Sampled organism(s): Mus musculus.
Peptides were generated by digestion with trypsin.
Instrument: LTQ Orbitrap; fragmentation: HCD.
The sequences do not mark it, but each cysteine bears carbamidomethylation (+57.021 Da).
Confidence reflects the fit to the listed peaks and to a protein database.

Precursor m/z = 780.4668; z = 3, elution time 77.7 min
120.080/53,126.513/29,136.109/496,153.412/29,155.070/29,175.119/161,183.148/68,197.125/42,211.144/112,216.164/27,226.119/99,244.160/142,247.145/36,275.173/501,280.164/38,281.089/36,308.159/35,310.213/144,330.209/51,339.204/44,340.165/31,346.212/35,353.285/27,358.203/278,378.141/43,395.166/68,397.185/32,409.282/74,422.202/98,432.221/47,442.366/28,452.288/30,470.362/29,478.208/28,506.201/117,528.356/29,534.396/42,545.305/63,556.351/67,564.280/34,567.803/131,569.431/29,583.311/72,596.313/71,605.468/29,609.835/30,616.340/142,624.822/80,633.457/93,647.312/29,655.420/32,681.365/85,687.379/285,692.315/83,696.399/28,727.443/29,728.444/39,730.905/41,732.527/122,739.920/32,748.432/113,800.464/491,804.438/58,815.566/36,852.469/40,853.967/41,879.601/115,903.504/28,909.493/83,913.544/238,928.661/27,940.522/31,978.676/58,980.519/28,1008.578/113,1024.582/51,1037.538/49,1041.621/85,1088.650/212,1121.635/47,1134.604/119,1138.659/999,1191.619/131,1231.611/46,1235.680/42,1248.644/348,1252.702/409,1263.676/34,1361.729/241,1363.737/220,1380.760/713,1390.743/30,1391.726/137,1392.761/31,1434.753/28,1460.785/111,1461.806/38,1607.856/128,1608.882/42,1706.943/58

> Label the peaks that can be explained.
120.08 immonium F; 136.11 a1; 175.12 y1; 226.12 internal PGA; 310.21 internal PLV; 346.21 internal VVF; 409.28 internal PLVV; 470.36 internal K(+32.06)PLV; 534.40 b4; 556.35 internal PLVVF; 567.80 y11++; 596.31 y12++; 605.47 a5; 624.82 y13++; 633.46 b5; 655.42 internal PLVVFV; 681.37 y14++; 692.32 y6; 730.91 y15++; 732.53 b6; 804.44 y16++; 852.47 y7; 853.97 y17++; 879.60 b7; 903.50 y18++; 909.49 y8; 978.68 b8; 980.52 y9; 1008.58 y20++; 1037.54 y10; 1088.65 y21++; 1134.60 y11; 1191.62 y12; 1231.61 y13-NH3; 1248.64 y13; 1361.73 y14; 1460.79 y15; 1607.86 y16; 1706.94 y17

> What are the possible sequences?
(+32.06)-MK(+32.06)PLVVFVLGGPGAGK(+32.06)GTQCAR - 0.90